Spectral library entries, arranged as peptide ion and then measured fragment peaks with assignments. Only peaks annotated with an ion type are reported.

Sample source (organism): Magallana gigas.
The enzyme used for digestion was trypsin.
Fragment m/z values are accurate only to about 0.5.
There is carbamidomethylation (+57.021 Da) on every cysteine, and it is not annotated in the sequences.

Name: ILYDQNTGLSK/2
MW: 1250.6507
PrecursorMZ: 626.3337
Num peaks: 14
199.2 114 a2
227.2 183 b2
404.4 71 y4
505.1 157 b4 or y5
513.3 656 y9²⁺
569.8 238 y10²⁺
617.6 631 precursor-H2O²⁺
747.4 157 y7 or b6
830.4 54 b7-H2O
862.4 280 y8
863.4 123 y8 isotope
1018.4 53 b9
1025.4 999 y9
1026.4 363 y9 isotope
Est. probability: 99%

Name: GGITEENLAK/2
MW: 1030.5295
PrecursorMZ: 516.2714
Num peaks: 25
218.2 37 y2
228.2 58 b3
329.2 79 b4
331.3 26 y3
430.3 21 a5
440.3 37 b5-H2O
445.3 48 y4
458.4 62 b5
459.3 89 y8²⁺
507.1 999 precursor-H2O²⁺
574.4 128 y5
575.4 32 y5 isotope
587.3 110 b6
588.3 55 b6 isotope
701.4 35 b7
703.4 159 y6
704.4 39 y6 isotope
797.4 25 b8-NH3
804.5 371 y7
805.4 105 y7 isotope
814.4 37 b8
857.5 22 a9
868.4 26 b9-NH3
885.4 49 b9
886.4 35 b9 isotope
Est. probability: 99%

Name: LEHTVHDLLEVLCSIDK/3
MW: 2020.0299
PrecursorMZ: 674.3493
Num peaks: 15
462.3 97 y4
473.2 306 b8²⁺
594.4 999 b10²⁺
622.3 307 y5
644.0 907 b11²⁺
700.6 254 b12²⁺
735.3 412 y6
736.3 173 y6 isotope
780.5 123 b13²⁺
821.5 177 y14²⁺
834.5 280 y7
835.5 113 y7 isotope
938.1 205 b16²⁺
963.4 283 y8
964.4 139 y8 isotope
Est. probability: 99%